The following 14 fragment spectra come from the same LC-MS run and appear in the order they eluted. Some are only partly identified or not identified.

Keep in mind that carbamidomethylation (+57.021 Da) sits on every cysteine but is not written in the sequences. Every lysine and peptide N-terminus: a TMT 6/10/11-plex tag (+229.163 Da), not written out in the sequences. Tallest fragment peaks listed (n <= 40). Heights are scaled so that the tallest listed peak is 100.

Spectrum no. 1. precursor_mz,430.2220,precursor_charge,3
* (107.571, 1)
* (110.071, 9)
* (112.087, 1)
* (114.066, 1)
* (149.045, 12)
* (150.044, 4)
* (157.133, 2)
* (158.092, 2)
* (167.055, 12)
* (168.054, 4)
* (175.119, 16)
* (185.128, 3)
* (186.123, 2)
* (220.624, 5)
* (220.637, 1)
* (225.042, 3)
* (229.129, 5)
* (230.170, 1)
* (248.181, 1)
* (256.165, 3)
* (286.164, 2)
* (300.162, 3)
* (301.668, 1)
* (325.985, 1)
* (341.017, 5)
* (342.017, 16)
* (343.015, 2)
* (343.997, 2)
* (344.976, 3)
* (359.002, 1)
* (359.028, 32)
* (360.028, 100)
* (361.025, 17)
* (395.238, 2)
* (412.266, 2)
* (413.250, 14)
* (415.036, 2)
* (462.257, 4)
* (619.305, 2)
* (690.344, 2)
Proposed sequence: TMHATDEVR [probable]
Molecular formula: C50[13C]4H90N15[15N]O18S
Residues the ladder does not order: T1-M2, T5-V8
What each peak is: 175.119 -> y1+, 619.305 -> y5+, 690.344 -> y6+, 462.257 -> b2+, 300.162 -> b3++, 158.092 -> y1-NH3+, 110.071 -> imm(H), 112.087 -> imm(R-NH3), 230.170 -> intact tag

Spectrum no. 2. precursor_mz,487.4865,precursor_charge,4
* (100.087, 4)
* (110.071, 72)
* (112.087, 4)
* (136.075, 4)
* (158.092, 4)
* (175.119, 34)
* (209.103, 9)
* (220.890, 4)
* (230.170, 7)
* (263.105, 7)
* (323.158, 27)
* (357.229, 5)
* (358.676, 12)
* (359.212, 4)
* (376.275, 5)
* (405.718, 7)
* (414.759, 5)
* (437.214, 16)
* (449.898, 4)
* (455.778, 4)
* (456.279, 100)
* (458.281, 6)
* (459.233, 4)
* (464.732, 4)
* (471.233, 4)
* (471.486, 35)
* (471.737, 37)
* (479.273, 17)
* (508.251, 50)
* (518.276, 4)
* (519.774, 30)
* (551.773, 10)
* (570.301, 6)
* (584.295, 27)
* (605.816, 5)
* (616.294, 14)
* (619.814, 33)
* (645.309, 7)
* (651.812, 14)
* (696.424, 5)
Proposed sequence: M(ox)RPEDLDEAHAFDR [probable]
Molecular formula: C79[13C]4H128N23[15N]O28S
Residues the ladder does not order: M1-D7, F12-D13
What each peak is: 175.119 -> y1+, 437.214 -> y3+, 508.251 -> y4+, 645.309 -> y5+, 323.158 -> y5++, 358.676 -> y6++, 551.773 -> b7++, 616.294 -> b8++, 651.812 -> b9++, 158.092 -> y1-NH3+, 471.486 -> precursor-CH4SO++++, 209.103 -> int(AH), 110.071 -> imm(H), 112.087 -> imm(R-NH3), 230.170 -> intact tag, 471.737 -> precursor-CH4SO++++ 13C

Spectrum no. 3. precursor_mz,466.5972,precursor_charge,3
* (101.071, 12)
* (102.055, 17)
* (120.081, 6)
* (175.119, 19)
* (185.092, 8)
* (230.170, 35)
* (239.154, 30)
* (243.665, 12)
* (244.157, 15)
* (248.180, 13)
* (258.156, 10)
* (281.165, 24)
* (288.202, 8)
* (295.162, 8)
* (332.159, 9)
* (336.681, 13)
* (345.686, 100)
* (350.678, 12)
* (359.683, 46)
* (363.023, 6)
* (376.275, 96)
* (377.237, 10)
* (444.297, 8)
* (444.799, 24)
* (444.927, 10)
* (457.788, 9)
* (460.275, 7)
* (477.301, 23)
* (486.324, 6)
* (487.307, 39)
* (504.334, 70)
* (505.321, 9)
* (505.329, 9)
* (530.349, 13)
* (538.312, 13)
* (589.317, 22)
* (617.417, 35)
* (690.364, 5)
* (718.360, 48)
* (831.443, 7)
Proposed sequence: SAM(ox)SSAIEK [probable]
Molecular formula: C53[13C]8H106N12[15N]2O20S
Residues the ladder does not order: S1-I7
What each peak is: 376.275 -> y1+, 505.321 -> y2+, 487.307 -> y2-H2O+, 244.157 -> y2-H2O++, 102.055 -> imm(E), 230.170 -> intact tag

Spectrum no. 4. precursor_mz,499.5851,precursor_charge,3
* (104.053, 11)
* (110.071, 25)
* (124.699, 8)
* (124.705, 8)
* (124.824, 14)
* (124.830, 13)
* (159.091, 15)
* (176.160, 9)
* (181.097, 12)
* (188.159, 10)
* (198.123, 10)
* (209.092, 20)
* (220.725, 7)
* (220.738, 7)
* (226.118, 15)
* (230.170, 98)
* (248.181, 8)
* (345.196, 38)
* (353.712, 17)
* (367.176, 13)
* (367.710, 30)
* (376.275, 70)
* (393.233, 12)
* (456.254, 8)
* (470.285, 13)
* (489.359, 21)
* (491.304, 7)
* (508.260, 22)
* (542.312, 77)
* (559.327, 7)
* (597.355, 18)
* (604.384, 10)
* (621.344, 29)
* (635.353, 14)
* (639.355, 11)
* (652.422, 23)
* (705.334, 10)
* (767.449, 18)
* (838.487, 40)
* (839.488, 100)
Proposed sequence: STAATMGALECR [possible]
What each peak is: 705.334 -> y6+, 542.312 -> b4-H2O+, 104.053 -> imm(M), 230.170 -> intact tag

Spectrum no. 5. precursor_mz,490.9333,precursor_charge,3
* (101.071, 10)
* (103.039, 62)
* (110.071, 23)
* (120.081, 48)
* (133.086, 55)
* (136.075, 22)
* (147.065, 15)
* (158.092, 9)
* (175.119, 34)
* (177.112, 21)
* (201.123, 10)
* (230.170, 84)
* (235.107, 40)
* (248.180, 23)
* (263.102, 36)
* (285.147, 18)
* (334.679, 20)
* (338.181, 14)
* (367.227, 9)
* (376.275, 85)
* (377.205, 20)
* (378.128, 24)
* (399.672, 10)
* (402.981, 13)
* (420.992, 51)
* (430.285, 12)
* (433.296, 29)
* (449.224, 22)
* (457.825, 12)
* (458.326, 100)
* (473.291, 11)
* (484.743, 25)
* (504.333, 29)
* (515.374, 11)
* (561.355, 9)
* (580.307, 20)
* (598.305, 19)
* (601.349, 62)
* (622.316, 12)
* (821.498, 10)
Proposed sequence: M(ox)ATQTIIEYR [probable]
Molecular formula: C61[13C]4H108N15[15N]O20S
Residues the ladder does not order: A2-I6, I7-E8
What each peak is: 175.119 -> y1+, 338.181 -> y2+, 580.307 -> y4+, 377.205 -> b1+, 158.092 -> y1-NH3+, 101.071 -> imm(Q), 136.075 -> imm(Y), 230.170 -> intact tag

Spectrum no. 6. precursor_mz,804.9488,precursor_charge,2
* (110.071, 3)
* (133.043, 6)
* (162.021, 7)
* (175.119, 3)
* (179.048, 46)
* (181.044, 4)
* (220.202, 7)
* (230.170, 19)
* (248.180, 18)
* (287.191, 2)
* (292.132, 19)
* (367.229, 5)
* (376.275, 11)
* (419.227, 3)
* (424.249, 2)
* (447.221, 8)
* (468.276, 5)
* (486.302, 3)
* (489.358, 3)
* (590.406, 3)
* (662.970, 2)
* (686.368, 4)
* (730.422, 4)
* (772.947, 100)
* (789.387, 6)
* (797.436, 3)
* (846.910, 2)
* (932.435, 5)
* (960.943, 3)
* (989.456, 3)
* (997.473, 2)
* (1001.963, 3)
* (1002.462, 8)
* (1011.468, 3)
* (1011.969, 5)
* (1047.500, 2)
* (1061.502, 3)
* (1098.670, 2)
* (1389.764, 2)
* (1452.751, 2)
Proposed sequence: GCPM(ox)SQITLK [probable]
Molecular formula: C63[13C]8H123N15[15N]2O20S2
Residues the ladder does not order: P3-I7
What each peak is: 376.275 -> y1+, 489.358 -> y2+, 590.406 -> y3+, 287.191 -> b1+, 447.221 -> b2+, 1098.670 -> y8-CH4SO+, 1002.462 -> b7-NH3+, 419.227 -> a2+, 772.947 -> precursor-CH4SO++, 133.043 -> imm(C(cam)), 230.170 -> intact tag

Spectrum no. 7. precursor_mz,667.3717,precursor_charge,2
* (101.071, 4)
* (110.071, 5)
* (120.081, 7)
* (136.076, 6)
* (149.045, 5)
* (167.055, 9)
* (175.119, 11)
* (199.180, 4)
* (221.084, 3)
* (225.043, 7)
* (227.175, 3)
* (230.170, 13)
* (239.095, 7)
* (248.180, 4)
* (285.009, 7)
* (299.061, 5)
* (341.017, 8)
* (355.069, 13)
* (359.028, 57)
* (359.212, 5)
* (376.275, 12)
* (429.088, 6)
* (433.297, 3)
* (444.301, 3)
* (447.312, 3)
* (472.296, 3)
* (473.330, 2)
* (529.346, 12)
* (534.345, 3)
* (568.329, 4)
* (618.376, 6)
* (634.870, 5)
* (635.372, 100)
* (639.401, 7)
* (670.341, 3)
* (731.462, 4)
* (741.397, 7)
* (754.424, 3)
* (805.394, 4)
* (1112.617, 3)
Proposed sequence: EIAM(ox)DLLQR [probable]
Molecular formula: C54[13C]4H101N14[15N]O18S
Residues the ladder does not order: A3-D5, L6-Q8
What each peak is: 175.119 -> y1+, 529.346 -> y4+, 359.212 -> b1+, 472.296 -> b2+, 805.394 -> b5+, 741.397 -> b5-CH4SO+, 444.301 -> a2+, 635.372 -> precursor-CH4SO++, 101.071 -> imm(Q), 230.170 -> intact tag

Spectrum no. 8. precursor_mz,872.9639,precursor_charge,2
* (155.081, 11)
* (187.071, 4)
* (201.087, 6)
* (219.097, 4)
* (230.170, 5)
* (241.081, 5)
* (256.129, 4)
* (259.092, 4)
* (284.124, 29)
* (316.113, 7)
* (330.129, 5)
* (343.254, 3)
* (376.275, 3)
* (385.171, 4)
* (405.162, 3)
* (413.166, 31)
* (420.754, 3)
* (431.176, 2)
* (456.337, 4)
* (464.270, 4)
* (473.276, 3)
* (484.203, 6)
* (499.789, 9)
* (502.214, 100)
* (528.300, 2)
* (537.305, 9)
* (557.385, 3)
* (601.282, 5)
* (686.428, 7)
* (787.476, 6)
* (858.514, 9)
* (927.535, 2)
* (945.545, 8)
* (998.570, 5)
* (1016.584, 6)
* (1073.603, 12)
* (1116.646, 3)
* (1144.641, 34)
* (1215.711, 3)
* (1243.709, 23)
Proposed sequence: LLTETASAGAVPGEEA [confident]
Molecular formula: C72[13C]4H126N17[15N]O28
Residues the ladder does not order: G13-E14, E15-A16
What each peak is: 219.097 -> y2+, 405.162 -> y4+, 502.214 -> y5+, 601.282 -> y6+, 343.254 -> b1+, 456.337 -> b2+, 557.385 -> b3+, 686.428 -> b4+, 787.476 -> b5+, 858.514 -> b6+, 945.545 -> b7+, 1016.584 -> b8+, 1073.603 -> b9+, 1144.641 -> b10+, 1243.709 -> b11+, 201.087 -> y2-H2O+, 330.129 -> y3-H2O+, 484.203 -> y5-H2O+, 927.535 -> b7-H2O+, 998.570 -> b8-H2O+, 1116.646 -> a10+, 1215.711 -> a11+, 155.081 -> int(PG), 187.071 -> int(GE), 241.081 -> int(EE-H2O), 259.092 -> int(EE), 284.124 -> int(PGE), 316.113 -> int(GEE), 413.166 -> int(PGEE), 230.170 -> intact tag

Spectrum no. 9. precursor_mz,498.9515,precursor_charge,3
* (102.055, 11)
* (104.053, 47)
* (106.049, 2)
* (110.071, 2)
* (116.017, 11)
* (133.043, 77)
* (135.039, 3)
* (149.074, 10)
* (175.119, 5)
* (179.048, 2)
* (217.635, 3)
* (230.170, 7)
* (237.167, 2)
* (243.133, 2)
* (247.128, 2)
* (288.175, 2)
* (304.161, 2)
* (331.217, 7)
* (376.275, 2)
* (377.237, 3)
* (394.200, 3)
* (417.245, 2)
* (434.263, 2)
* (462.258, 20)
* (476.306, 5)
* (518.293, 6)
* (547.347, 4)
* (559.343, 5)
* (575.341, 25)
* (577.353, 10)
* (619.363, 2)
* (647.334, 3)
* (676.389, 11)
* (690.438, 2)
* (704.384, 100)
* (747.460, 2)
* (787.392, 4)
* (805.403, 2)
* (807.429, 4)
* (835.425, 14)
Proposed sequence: FVTLGTETLER [probable]
Molecular formula: C64[13C]4H112N15[15N]O21
Residues the ladder does not order: none
What each peak is: 175.119 -> y1+, 304.161 -> y2+, 417.245 -> y3+, 518.293 -> y4+, 647.334 -> y5+, 805.403 -> y7+, 377.237 -> b1+, 476.306 -> b2+, 577.353 -> b3+, 690.438 -> b4+, 747.460 -> b5+, 787.392 -> y7-H2O+, 394.200 -> y7-H2O++, 559.343 -> b3-H2O+, 102.055 -> imm(E), 230.170 -> intact tag

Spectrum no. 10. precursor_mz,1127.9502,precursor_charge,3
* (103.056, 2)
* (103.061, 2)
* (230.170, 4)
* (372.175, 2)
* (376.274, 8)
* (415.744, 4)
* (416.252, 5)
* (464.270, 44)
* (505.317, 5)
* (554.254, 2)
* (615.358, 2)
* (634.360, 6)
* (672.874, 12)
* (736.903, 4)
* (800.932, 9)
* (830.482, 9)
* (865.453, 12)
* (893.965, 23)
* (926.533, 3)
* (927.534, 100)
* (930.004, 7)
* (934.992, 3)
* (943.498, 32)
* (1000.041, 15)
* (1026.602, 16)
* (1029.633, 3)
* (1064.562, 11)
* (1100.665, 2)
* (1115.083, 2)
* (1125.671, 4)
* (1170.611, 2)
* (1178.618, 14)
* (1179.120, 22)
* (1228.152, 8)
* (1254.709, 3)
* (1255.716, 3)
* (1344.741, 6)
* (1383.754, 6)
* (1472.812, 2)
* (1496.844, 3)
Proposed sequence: KEDVVAEDQQEGVIEEVVPPVEEK [confident]
Molecular formula: C140[13C]12H248N31[15N]3O51
Residues the ladder does not order: K1-D3, P20-V21
What each peak is: 376.274 -> y1+, 505.317 -> y2+, 634.360 -> y3+, 830.482 -> y5+, 415.744 -> y5++, 927.534 -> y6+, 464.270 -> y6++, 1026.602 -> y7+, 1125.671 -> y8+, 1254.709 -> y9+, 1383.754 -> y10+, 1496.844 -> y11+, 416.252 -> b3++, 1029.633 -> b5+, 1100.665 -> b6+, 615.358 -> b7++, 1344.741 -> b8+, 672.874 -> b8++, 736.903 -> b9++, 800.932 -> b10++, 865.453 -> b11++, 893.965 -> b12++, 943.498 -> b13++, 1000.041 -> b14++, 1064.562 -> b15++, 1178.618 -> b17++, 1228.152 -> b18++, 934.992 -> b13-NH3++, 372.175 -> int(IEE), 230.170 -> intact tag, 1179.120 -> b17++ 13C, 1255.716 -> y9+ 13C

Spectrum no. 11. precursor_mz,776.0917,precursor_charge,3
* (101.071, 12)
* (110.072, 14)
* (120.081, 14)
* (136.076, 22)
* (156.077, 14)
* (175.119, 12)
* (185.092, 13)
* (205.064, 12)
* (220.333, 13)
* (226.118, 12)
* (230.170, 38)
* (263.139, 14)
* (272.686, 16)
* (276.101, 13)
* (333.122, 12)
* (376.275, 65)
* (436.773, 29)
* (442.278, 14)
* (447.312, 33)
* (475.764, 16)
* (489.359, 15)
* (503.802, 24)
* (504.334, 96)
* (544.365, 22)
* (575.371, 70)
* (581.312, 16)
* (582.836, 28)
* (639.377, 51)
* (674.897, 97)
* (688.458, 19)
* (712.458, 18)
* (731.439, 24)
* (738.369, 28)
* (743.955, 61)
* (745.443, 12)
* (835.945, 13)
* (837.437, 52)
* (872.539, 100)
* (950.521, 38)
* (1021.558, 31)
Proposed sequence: YDMVVLATGM(ox)QPSLAGAK [confident]
Molecular formula: C97[13C]8H174N22[15N]2O30S2
Residues the ladder does not order: Y1-V4, T8-Q11, P12-S13
What each peak is: 376.275 -> y1+, 447.312 -> y2+, 504.334 -> y3+, 575.371 -> y4+, 688.458 -> y5+, 872.539 -> y7+, 436.773 -> y7++, 738.369 -> b4+, 837.437 -> b5+, 950.521 -> b6+, 1021.558 -> b7+, 185.092 -> int(PS), 205.064 -> int(GM(ox)), 226.118 -> int(QP), 276.101 -> int(M(ox)Q), 333.122 -> int(GM(ox)Q), 101.071 -> imm(Q), 136.076 -> imm(Y), 230.170 -> intact tag

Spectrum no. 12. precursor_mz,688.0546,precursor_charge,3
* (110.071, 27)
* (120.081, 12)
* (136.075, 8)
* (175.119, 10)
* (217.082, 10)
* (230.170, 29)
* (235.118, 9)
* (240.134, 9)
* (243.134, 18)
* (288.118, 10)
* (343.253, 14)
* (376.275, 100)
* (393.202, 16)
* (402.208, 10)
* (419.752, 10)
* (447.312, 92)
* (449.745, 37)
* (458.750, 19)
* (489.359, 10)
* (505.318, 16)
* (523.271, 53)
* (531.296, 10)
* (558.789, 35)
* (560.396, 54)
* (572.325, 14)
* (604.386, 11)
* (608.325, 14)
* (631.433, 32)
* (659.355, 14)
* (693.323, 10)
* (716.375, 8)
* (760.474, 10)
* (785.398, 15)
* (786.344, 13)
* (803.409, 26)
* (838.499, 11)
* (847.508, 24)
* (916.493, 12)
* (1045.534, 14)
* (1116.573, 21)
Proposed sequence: SDVQGSLEAVSEALAK [confident]
Molecular formula: C83[13C]8H154N20[15N]2O31
Residues the ladder does not order: S1-V3
What each peak is: 376.275 -> y1+, 447.312 -> y2+, 560.396 -> y3+, 631.433 -> y4+, 760.474 -> y5+, 847.508 -> y6+, 531.296 -> b3+, 659.355 -> b4+, 716.375 -> b5+, 803.409 -> b6+, 916.493 -> b7+, 1045.534 -> b8+, 1116.573 -> b9+, 785.398 -> b6-H2O+, 217.082 -> int(SE), 243.134 -> int(LE), 288.118 -> int(SEA), 230.170 -> intact tag

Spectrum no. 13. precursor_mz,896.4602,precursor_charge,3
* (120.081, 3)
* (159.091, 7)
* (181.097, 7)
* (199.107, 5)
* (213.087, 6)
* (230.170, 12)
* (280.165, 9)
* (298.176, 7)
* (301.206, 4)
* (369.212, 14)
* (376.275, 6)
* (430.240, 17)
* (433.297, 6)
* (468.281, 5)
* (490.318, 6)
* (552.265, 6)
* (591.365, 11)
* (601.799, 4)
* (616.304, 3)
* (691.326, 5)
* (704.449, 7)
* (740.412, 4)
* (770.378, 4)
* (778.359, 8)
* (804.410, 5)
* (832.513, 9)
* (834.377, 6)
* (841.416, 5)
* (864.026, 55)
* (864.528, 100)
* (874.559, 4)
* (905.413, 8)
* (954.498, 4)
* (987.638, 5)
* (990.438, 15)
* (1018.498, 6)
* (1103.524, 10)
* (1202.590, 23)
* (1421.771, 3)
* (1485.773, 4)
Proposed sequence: NMSESPDIVPTVAVLAAM(ox)ADGPTR [probable]
Molecular formula: C111[13C]4H192N29[15N]O39S2
Residues the ladder does not order: N1-E4, P6-D7, P10-V14, A17-M18, A19-D20, G21-R24
What each peak is: 430.240 -> y4+, 616.304 -> y6+, 834.377 -> y8+, 905.413 -> y9+, 1018.498 -> y10+, 1485.773 -> y15+, 691.326 -> b4+, 778.359 -> b5+, 990.438 -> b7+, 1103.524 -> b8+, 1202.590 -> b9+, 770.378 -> y8-CH4SO+, 841.416 -> y9-CH4SO+, 954.498 -> y10-CH4SO+, 1421.771 -> y15-CH4SO+, 280.165 -> int(VPT-H2O), 298.176 -> int(VPT), 369.212 -> int(PTVA), 468.281 -> int(PTVAV), 230.170 -> intact tag
Probable co-eluting peptide: AM(ox)LQDIAVLTGGK (2+), giving 376.275 -> y1+, 433.297 -> y2+, 490.318 -> y3+, 591.365 -> y4+, 704.449 -> y5+, 804.410 -> b5+, 874.559 -> y7+, 987.638 -> y8+

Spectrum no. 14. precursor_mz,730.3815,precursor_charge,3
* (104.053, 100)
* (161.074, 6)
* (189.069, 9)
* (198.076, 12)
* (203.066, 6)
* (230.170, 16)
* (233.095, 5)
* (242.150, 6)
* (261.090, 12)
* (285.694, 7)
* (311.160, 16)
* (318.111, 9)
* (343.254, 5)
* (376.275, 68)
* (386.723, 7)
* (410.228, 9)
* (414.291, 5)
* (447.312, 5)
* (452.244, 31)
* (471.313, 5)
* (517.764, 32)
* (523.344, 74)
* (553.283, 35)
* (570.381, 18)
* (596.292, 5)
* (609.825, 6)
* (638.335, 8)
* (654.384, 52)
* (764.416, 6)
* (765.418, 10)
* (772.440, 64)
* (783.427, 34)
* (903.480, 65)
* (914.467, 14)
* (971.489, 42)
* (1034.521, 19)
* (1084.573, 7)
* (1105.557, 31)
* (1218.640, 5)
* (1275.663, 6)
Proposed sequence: IAGVSDMMALGMEMFK [confident]
Molecular formula: C90[13C]8H163N19[15N]2O26S4
Residues the ladder does not order: S5-D6
What each peak is: 376.275 -> y1+, 523.344 -> y2+, 654.384 -> y3+, 783.427 -> y4+, 914.467 -> y5+, 971.489 -> y6+, 1084.573 -> y7+, 343.254 -> b1+, 414.291 -> b2+, 471.313 -> b3+, 570.381 -> b4+, 772.440 -> b6+, 903.480 -> b7+, 1034.521 -> b8+, 1105.557 -> b9+, 1218.640 -> b10+, 1275.663 -> b11+, 765.418 -> y4-H2O+, 161.074 -> int(GM-CO), 189.069 -> int(GM), 203.066 -> int(SD), 233.095 -> int(ME-CO), 242.150 -> int(ALG), 261.090 -> int(ME), 318.111 -> int(GME), 104.053 -> imm(M), 230.170 -> intact tag

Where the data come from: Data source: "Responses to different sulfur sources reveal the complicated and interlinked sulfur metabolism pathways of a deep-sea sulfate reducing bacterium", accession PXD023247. The biological source of the sample is Oceanidesulfovibrio marinus. Experimental condition: run type: fraction series; strain: CS1; material: cells. Digestion was done with trypsin. Mass spectrometer Q Exactive Plus, fragmentation HCD.